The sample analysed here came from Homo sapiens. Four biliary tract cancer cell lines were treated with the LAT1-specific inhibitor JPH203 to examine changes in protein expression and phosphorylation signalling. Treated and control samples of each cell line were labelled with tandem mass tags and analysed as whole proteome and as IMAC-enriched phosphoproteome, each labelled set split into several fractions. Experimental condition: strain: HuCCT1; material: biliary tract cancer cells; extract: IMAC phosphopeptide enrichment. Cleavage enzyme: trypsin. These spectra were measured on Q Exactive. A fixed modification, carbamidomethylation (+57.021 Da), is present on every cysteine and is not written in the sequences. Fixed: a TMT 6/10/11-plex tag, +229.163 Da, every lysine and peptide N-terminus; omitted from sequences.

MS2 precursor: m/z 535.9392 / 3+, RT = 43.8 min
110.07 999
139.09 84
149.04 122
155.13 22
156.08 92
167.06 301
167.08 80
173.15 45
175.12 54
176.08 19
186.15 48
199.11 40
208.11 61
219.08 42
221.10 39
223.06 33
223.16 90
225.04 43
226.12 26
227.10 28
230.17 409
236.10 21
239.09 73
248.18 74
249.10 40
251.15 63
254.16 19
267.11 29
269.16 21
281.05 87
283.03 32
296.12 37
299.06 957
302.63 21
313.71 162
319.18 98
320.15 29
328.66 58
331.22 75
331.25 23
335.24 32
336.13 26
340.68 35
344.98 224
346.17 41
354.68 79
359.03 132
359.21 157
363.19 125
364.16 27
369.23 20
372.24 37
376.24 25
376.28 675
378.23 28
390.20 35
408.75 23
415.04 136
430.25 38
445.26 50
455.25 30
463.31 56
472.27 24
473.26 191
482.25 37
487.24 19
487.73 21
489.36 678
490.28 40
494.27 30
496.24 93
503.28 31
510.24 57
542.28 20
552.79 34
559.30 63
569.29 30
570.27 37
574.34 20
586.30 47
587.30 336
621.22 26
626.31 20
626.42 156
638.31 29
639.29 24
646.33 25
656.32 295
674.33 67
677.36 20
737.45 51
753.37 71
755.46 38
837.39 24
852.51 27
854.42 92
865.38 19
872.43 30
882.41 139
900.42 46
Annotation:
m/z 110.07: Imm-H
m/z 489.36: y2
m/z 376.28: y1
m/z 230.17: whole tag
m/z 587.30: b3
m/z 656.32: b4-H3PO4
m/z 473.26: b2
m/z 313.71: y3(2+)
m/z 359.21: b1
m/z 626.42: y3
m/z 882.41: b6-H3PO4
m/z 223.16: internal HL-CO
m/z 331.22: a1
m/z 753.37: b5-H3PO4
m/z 251.15: internal HL
m/z 559.30: a3
m/z 510.24: b7-H3PO4(2+)
m/z 737.45: y4-H2O
m/z 445.26: a2
m/z 199.11: internal PE-CO
m/z 249.10: internal EH-H2O
m/z 755.46: y4
m/z 570.27: b3-NH3
m/z 503.28: precursor-H3PO4(3+)
m/z 569.29: b3-H2O
m/z 455.25: b2-H2O
m/z 267.11: internal EH
m/z 227.10: internal PE
m/z 378.23: y4(2+)
m/z 364.16: internal PEH
m/z 852.51: y5
m/z 369.23: y4-H2O(2+)
ID: ENNS(ph)PEHLK
Confidence in the match: 0.99
Modifications: phosphorylation on S4
Theoretical neutral mass: 1604.7965 Da
Error: -0.5 ppm
Backbone bonds with an ion: 8 of 8
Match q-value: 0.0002
Precursor neutral mass: 1604.796 Da